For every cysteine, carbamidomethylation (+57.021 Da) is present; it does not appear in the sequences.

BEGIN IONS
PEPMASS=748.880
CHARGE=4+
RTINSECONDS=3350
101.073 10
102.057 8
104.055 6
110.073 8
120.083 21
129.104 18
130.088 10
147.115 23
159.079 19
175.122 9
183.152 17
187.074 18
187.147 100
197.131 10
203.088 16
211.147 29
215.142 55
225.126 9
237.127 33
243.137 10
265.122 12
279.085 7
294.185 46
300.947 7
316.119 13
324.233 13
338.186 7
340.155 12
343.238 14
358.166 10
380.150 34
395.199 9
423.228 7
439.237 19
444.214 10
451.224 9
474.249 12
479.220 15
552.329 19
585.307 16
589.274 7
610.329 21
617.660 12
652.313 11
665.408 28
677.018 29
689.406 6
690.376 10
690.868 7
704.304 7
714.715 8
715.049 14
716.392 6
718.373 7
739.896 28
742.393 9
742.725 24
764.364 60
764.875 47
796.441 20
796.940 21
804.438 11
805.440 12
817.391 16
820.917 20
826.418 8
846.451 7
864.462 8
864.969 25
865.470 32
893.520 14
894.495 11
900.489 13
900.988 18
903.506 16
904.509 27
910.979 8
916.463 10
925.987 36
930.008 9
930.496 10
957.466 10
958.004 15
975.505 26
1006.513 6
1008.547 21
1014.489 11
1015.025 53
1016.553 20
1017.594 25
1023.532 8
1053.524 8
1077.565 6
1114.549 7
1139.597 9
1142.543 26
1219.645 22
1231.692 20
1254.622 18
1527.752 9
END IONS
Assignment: DAEIRPGSMGQPLLPEFTHVIDDNGQR - high
Mods: none | Theoretical neutral mass: 2991.4509 Da | Share of listed intensity explained: 19% | Backbone bonds with an ion: 16 of 26 | Measured neutral mass: 2991.491 Da | Residues the ladder does not order: D1-A2, I4-R5, P6-S8, P12-L13, P15-T18, N24-Q26
Explained peaks: 175.122 y1; 474.249 y4; 589.274 y5; 704.304 y6; 817.391 y7; 916.463 y8; 1053.524 y9; 1527.752 y13; 820.917 y14(2+); 925.987 y16(2+); 617.660 y16(3+); 187.074 b2; 316.119 b3; 585.307 b5; 826.418 b8; 957.466 b9; 1014.489 b10; 1142.543 b11; 159.079 a2; 1114.549 a11; 101.073 Imm-Q; 102.057 Imm-E; 104.055 Imm-M; 110.073 Imm-H; 120.083 Imm-F
Likely co-fragmented peptide: TYDVIVDFAGAPVK, charge 2, m/z 747.91; its peaks: 147.115 y1; 265.122 b2; 343.238 y3; 380.150 b3; 479.220 b4; 689.406 y7; 804.438 y8; 903.506 y9

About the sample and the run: Experimental condition: material: bacterial cells; medium: meat simulation medium; time: exponential growth phase. The proteins underwent trypsin digestion. Acquisition: HCD on Q Exactive HF-X.